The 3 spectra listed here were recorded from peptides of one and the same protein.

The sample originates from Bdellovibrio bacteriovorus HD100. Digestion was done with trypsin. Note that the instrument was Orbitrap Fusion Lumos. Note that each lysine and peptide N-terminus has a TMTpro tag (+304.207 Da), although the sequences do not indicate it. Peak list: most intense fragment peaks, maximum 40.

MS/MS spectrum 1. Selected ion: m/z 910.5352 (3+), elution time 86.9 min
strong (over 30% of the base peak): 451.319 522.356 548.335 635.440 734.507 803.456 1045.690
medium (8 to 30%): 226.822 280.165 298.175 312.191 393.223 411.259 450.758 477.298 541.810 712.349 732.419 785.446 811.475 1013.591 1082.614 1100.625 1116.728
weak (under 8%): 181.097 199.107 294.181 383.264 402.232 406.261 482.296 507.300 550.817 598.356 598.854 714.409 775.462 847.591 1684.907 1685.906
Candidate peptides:
  TAAPSAPLSIADDVAPTIVIAK, 99%
Interpreted peaks: y1 = 451.319, y2 = 522.356, y3 = 635.440, y4 = 734.507, y5 = 847.591, y7 = 1045.690, y8 = 1116.728, b1 = 406.261, b2 = 477.298, b3 = 548.335, b5 = 732.419, b6 = 803.456, b8 = 1013.591, b9 = 1100.625, b15 = 1684.907, b5-H2O = 714.409, b6-H2O = 785.446, b9-H2O = 1082.614, a6 = 775.462, internal PT-H2O = 181.097, internal PT = 199.107, internal PLS-H2O = 280.165, internal PTI-H2O = 294.181, internal PLS = 298.175, internal PTI = 312.191, internal PLSI = 411.259, internal PLSIA = 482.296, b15 iso1 = 1685.906

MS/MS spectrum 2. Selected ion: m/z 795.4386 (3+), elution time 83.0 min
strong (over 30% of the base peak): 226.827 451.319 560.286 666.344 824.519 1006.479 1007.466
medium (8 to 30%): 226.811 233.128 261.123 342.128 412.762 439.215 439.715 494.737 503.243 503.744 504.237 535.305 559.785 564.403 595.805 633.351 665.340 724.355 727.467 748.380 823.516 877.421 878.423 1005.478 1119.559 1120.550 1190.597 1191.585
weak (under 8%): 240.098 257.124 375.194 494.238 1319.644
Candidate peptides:
  TEMPDELAQQIPYIK, 99%
Interpreted peaks: y1 = 451.319, y2 = 564.403, y3 = 727.467, y4 = 824.519, y4(2+) = 412.762, b2 = 535.305, b3 = 666.344, b5 = 878.423, b6 = 1007.466, b7 = 1120.550, b8 = 1191.585, b9 = 1319.644, internal PY-CO = 233.128, internal QQ = 257.124, internal PY = 261.123, internal PDE = 342.128

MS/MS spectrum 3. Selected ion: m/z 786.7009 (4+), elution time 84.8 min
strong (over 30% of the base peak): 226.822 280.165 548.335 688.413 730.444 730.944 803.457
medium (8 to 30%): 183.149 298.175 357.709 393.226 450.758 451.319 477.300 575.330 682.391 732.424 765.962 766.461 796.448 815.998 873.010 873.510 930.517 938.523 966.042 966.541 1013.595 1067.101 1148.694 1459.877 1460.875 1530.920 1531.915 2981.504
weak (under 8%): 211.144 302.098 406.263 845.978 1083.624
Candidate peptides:
  TAAPSAPLSIADDVAPTIVIAKEER, 99%
Interpreted peaks: y7 = 1148.694, y10 = 1459.877, y10(2+) = 730.444, y11 = 1530.920, y11(2+) = 765.962, y13(2+) = 873.010, y14(2+) = 930.517, y15(2+) = 966.042, b1 = 406.263, b2 = 477.300, b3 = 548.335, b5 = 732.424, b6 = 803.457, b8 = 1013.595, internal PLS-H2O = 280.165, internal PLS = 298.175, internal ADD = 302.098, y10(2+) iso1 = 730.944, y11(2+) iso1 = 766.461, y13(2+) iso1 = 873.510, y10 iso1 = 1460.875, y11 iso1 = 1531.915

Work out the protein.
DNA polymerase I (polA, Q6MPP6).

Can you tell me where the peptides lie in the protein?
TEMPDELAQQIPYIK (77-91), TAAPSAPLSIADDVAPTIVIAK (303-324), TAAPSAPLSIADDVAPTIVIAKEER (303-327).

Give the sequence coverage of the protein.
Coverage: 40 of 863 residues, 5%.